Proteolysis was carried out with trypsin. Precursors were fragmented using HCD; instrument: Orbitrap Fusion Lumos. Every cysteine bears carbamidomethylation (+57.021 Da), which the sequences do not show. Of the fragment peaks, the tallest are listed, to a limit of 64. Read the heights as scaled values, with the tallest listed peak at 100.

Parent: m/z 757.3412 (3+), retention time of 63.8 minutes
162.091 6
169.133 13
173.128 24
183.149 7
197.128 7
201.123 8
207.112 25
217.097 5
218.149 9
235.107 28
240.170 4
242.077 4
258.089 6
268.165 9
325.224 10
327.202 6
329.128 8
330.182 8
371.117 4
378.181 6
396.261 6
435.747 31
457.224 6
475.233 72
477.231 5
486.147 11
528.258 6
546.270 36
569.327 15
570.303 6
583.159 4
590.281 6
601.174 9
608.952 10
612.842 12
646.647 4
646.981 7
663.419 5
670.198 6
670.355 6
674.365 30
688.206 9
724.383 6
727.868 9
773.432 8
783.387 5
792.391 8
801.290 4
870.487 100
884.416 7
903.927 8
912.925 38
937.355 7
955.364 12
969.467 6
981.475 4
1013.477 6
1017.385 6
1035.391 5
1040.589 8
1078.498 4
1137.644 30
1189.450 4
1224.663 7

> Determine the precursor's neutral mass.
Mass (neutral) 2269.002 Da, computed as (m/z − 1.00728) × 3.

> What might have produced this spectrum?
FSIGS[Phospho]DEDDSPGLPVKAPCAK
Reliability: 99%
Not ruled out: none

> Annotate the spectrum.
870.487: y(8), 475.233: y(4), 912.925: y(18)-H3PO4(2+), 546.270: y(5), 435.747: y(8)(2+), 674.365: y(6), 1137.644: y(11), 235.107: b(2), 207.112: a(2), 569.327: y(11)(2+), 169.133: int. PV-CO, 612.842: y(12)(2+), 325.224: int. PVK, 727.868: y(14)(2+), 268.165: int. PGL, 218.149: y(2), 329.128: int. APC, 330.182: b(3)-H2O, 1040.589: y(10), 773.432: y(7), 201.123: y(2)-NH3, 792.391: y(15)(2+), 197.128: int. PV, 884.416: y(17)-H3PO4(2+), 969.467: y(19)-H3PO4(2+), 670.355: y(13)(2+), 396.261: int. PVKA, 378.181: y(3), 258.089: int. PC, 457.224: y(4)-H2O, 217.097: b(2)-H2O, 783.387: y(15)-H2O(2+), 1035.391: b(10)-H3PO4

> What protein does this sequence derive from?
Anion exchange protein 3 (Slc4a3, P16283), residues 166 to 186.

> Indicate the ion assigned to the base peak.
For m/z 870.487, the assignment is y(8): the last 8 residues (PVKAPCAK), charge 1+.

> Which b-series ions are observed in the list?
b2.

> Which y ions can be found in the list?
y2, y3, y4, y5, y6, y7, y8, y10, y11, y12, y13, y14 and y15.